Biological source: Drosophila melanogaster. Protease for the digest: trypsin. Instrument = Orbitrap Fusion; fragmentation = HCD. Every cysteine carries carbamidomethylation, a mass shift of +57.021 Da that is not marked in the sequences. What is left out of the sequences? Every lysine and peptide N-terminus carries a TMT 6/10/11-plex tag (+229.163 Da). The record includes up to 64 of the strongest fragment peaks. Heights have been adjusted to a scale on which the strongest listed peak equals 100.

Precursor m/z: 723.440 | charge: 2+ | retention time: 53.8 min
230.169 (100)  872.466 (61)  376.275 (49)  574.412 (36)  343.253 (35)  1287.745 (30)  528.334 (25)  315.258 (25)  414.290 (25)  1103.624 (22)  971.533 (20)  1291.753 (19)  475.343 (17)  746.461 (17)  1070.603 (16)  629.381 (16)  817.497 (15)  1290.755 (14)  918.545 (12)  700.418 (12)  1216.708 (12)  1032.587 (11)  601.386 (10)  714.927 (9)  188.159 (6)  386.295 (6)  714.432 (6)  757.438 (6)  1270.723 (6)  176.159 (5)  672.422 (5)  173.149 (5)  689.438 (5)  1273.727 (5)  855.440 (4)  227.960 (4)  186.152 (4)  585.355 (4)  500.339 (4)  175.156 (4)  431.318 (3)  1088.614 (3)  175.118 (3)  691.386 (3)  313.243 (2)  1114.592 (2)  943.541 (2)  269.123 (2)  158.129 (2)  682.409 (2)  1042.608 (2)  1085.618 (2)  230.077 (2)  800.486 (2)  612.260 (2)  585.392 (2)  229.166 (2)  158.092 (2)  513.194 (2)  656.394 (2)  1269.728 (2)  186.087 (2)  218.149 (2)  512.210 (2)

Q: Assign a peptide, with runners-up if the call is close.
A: LANTAGDVVK
Estimated confidence: very strong, 99%

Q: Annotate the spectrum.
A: 230.169 [tag ion] | 872.466 [b7+] | 376.275 [y1+] | 574.412 [y3+] | 343.253 [b1+] | 528.334 [b3+] | 315.258 [a1+] | 414.290 [b2+] | 1103.624 [y9+] | 971.533 [b8+] | 475.343 [y2+] | 746.461 [y5+] | 1070.603 [b9+] | 629.381 [b4+] | 817.497 [y6+] | 918.545 [y7+] | 700.418 [b5+] | 1032.587 [y8+] | 601.386 [a4+] | 714.927 [precursor-NH3++] | 386.295 [a2+] | 714.432 [precursor-H2O++] | 757.438 [b6+] | 672.422 [a5+] | 689.438 [y4+] | 855.440 [b7-NH3+] | 500.339 [a3+] | 943.541 [a8+] | 682.409 [b5-H2O+] | 1042.608 [a9+] | 1085.618 [y9-H2O+] | 158.092 [int AN-CO] | 186.087 [int AN]

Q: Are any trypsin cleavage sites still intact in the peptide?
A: Missed cleavages: none.

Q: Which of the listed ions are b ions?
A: b1, b2, b3, b4, b5, b6, b7, b8 and b9.

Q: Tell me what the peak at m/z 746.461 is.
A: Peak m/z 746.461 -> y5+: the last 5 residues (GDVVK), charge 1+.